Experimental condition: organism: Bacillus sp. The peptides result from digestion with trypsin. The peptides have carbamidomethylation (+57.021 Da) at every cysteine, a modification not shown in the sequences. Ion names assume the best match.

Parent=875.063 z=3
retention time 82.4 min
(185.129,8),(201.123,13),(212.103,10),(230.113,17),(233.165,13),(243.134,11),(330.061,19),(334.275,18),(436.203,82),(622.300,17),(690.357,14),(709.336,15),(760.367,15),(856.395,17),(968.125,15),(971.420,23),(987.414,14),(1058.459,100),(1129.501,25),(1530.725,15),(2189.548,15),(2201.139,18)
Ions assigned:
m/z 185.129: internal-AL
m/z 212.103: internal-TQ-H2O
m/z 230.113: internal-TQ
m/z 243.134: internal-EL
m/z 436.203: y4
m/z 622.300: y6
m/z 709.336: y7
m/z 856.395: y8
m/z 971.420: y9
m/z 987.414: b9-H2O
m/z 1058.459: y10
m/z 1129.501: y11
Proposed peptide: ASTQELEDMASALFASDFSSVSSDK, highly likely
Chemical formula: C110H171N27O45S
Calculated mass: 2622.1643 Da
Backbone bonds with an ion: 7 of 24
Neutral mass: 2622.167 Da
Stretches of unproven order: A1-F14, S20-V21, S22-K25